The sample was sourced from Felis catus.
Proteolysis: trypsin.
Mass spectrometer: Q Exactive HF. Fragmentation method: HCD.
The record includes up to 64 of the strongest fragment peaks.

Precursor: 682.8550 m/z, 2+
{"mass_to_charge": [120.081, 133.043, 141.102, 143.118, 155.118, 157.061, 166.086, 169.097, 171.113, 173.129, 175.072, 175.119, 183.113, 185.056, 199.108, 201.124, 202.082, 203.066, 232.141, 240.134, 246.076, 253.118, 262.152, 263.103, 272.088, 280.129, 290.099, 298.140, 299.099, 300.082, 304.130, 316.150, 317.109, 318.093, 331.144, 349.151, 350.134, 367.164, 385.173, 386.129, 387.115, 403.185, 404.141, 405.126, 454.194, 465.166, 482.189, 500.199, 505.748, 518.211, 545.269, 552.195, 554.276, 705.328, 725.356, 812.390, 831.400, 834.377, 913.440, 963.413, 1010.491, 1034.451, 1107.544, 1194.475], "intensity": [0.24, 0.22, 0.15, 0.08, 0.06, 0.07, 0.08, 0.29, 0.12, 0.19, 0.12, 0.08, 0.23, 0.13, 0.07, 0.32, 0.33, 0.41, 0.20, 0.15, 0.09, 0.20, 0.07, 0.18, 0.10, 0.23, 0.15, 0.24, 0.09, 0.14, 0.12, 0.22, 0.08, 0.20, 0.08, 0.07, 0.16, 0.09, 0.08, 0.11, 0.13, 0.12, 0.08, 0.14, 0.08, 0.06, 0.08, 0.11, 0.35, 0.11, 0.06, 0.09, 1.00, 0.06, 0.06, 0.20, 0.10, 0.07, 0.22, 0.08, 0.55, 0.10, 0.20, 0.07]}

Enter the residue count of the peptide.
It has 13 residues.

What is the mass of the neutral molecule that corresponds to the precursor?
1363.695 Da, the result of (m/z minus 1.00728) times 2.

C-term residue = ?
R, that is, arginine.

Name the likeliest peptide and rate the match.
VSAPPTSTNTFSR
Probability: 0.90
Runners-up: -

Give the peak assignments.
175.119 is y1; 262.152 is y2; 725.356 is y6; 812.390 is y7; 913.440 is y8; 1010.491 is y9; 505.748 is y9++; 1107.544 is y10; 554.276 is y10++; 545.269 is y10-H2O++; 169.097 is b2-H2O; 240.134 is b3-H2O; 120.081 is imm(F)

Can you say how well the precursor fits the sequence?
Taking 682.8439 as the calculated m/z, the error equals +16.3 ppm.

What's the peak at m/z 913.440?
m/z 913.440 is labelled y8, which refers to the last 8 residues (TSTNTFSR), charge 1+.